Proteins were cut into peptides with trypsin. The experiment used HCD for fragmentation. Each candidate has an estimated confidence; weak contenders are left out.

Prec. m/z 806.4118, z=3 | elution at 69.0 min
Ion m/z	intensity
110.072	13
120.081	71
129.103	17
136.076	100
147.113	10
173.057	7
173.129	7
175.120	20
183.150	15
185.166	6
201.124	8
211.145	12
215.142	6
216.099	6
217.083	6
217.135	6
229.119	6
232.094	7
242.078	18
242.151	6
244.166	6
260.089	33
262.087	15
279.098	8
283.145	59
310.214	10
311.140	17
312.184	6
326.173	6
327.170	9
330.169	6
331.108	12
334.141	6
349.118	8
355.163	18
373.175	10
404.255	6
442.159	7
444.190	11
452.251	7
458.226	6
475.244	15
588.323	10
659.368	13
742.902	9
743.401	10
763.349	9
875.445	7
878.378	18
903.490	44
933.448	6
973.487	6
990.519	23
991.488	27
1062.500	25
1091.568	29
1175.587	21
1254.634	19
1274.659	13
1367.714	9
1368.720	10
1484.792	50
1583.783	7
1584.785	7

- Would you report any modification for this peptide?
  Yes, as follows: oxidation on M7.

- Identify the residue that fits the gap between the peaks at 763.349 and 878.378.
  Measured gap 115.029 versus residue mass 115.027: a match to aspartate (D).

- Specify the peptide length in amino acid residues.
  It has 22 residues.

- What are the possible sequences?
  DGSIVNM[Oxidation]SLPIVLAIDDEDKEK - 99%

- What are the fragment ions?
  y1-H2O at 129.10 | y1 at 147.11 | b2 at 173.06 | a3 at 232.09 | b3-H2O at 242.08 | b3 at 260.09 | internal-PIV at 310.21 | internal-NM[Oxidation]S-H2O at 331.11 | internal-NM[Oxidation]S at 349.12 | b4-H2O at 355.16 | b4 at 373.18 | y3 at 404.26 | y13^2 at 742.90 | y13^2+i at 743.40 | y6 at 763.35 | y7 at 878.38 | b9 at 933.45 | y17^2 at 973.49 | y9 at 1062.50 | y10 at 1175.59 | y11 at 1274.66 | y13 at 1484.79
Further peaks fit a co-eluting peptide: FYYDLQSELYTSPFAIYHR, 3+, precursor 805.06. Ions: y1 at 175.12 | b2 at 311.14 | y3 at 475.24 | y5 at 659.37 | y7 at 903.49 | y8 at 990.52 | y9 at 1091.57 | y10 at 1254.63 | y11 at 1367.71